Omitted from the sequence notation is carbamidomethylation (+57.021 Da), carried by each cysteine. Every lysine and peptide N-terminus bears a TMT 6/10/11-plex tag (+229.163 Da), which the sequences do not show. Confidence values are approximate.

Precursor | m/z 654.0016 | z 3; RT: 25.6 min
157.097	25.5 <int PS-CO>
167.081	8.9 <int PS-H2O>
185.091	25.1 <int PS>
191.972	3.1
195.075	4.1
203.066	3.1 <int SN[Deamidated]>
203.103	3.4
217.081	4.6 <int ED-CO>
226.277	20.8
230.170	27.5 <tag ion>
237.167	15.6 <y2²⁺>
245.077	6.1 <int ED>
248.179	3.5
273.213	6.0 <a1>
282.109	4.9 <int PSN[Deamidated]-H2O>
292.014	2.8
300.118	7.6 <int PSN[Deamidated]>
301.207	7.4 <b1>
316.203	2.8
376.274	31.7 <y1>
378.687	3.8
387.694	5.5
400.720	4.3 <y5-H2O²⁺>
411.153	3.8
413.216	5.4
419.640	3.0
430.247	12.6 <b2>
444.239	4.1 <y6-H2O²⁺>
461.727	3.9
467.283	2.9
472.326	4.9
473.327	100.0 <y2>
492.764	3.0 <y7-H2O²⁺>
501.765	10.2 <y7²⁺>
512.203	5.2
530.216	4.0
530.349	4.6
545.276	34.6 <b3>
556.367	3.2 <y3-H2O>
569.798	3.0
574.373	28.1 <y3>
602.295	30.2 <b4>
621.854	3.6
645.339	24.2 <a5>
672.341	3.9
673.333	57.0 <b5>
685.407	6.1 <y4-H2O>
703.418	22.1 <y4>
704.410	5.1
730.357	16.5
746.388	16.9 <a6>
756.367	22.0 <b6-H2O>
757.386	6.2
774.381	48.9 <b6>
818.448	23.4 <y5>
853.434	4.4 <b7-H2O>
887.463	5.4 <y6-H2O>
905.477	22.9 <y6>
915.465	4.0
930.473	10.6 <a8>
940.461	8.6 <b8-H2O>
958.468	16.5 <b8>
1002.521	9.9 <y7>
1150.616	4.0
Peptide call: AEDGATPSPSN[Deamidated]ETPK (prob. 99%)
Modified residues: deamidation on N11
Cleavages seen: 13 of 14
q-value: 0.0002
Organism: Homo sapiens

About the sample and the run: The material is from Homo sapiens. For digestion, trypsin was used. Instrument: Orbitrap Fusion; fragmentation: HCD.